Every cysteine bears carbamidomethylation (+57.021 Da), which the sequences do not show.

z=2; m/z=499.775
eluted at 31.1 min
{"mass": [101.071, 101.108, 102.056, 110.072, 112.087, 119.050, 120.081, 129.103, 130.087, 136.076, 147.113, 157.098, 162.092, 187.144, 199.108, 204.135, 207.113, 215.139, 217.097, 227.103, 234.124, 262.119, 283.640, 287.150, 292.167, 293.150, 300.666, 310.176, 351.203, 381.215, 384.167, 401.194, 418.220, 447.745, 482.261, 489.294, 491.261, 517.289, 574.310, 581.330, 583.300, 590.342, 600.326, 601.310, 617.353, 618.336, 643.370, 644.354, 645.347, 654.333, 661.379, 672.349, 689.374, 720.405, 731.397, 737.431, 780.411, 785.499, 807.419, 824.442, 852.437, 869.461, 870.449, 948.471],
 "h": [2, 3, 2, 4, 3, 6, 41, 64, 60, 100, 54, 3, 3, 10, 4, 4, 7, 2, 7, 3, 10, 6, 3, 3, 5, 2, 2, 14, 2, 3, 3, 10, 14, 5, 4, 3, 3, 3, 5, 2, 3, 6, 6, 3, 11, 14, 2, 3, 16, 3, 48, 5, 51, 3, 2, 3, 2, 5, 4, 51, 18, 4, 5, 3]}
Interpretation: NFRVTAYK (99%)
PTMs: none
Monoisotopic mass: 997.5345 Da
Intensity explained: 81%
Bonds covered: 6 of 7
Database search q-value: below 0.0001
Protein: Thyroid hormone receptor-associated protein 3 (Thrap3, Q569Z6)
Location: 517-524
Taxon: Mus musculus
Observed mass: 997.535 Da
Residues the ladder does not order: N1-F2
Peak annotations:
- 147.11: y1+
- 310.18: y2+
- 381.22: y3+
- 482.26: y4+
- 581.33: y5+
- 737.43: y6+
- 262.12: b2+
- 418.22: b3+
- 517.29: b4+
- 618.34: b5+
- 689.37: b6+
- 852.44: b7+
- 129.10: y1-H2O+
- 130.09: y1-NH3+
- 292.17: y2-H2O+
- 293.15: y2-NH3+
- 720.41: y6-NH3+
- 401.19: b3-NH3+
- 600.33: b5-H2O+
- 601.31: b5-NH3+
- 300.67: b5-H2O++
- 672.35: b6-NH3+
- 234.12: a2+
- 489.29: a4+
- 590.34: a5+
- 661.38: a6+
- 824.44: a7+
- 491.26: precursor-NH3++
- 101.11: Imm-K
- 112.09: Imm-R-NH3
- 120.08: Imm-F
- 136.08: Imm-Y

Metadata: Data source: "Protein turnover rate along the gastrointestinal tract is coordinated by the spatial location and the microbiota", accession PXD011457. Species of origin: Mus musculus. Sample conditions: fraction: SAX fraction pH 11. Proteolysis was carried out with trypsin. For these spectra the fragmentation method was HCD.